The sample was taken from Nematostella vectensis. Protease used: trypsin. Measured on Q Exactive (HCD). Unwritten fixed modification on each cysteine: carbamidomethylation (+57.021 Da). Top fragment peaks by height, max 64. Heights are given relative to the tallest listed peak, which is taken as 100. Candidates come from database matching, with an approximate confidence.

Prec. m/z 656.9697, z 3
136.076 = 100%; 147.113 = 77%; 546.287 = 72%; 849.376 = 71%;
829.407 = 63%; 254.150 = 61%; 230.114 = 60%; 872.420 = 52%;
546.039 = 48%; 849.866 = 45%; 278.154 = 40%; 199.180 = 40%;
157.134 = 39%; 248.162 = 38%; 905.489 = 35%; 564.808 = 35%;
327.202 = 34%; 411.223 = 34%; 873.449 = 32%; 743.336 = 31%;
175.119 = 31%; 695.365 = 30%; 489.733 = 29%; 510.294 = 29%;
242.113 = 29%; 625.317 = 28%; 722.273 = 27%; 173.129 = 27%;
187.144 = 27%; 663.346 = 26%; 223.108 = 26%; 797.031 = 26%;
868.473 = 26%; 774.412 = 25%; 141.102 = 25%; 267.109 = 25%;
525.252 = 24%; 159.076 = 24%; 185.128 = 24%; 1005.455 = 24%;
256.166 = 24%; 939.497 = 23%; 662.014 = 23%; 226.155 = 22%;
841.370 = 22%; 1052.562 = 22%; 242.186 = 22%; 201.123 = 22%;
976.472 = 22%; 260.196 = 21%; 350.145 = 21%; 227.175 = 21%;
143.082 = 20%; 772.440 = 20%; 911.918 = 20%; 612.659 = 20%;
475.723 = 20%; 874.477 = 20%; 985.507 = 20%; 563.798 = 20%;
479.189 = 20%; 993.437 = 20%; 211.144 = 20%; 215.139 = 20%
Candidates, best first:
1. GTIPDHENEFGFDVYTK 99%
PTMs: none; Molecular formula: C89H125N21O30; Calculated mass: 1967.8901 Da; Cleavages seen: 10 of 16; Taxon: Nematostella vectensis; Order not fixed by the main ion series: G1-T2, P4-D5, H6-E9, G11-F12
Labelled peaks:
- Imm-Y, 136.08
- y1, 147.11
- b2, 159.08
- y2, 248.16
- b3-18, 254.15
- PDH internal, 350.15
- y3, 411.22
- PDHE internal, 479.19
- y4, 510.29
- y5, 625.32
- PDHENE internal, 722.27
- y12^2, 743.34
- y7, 829.41
- y14^2, 849.38
- y8, 976.47
- b9, 993.44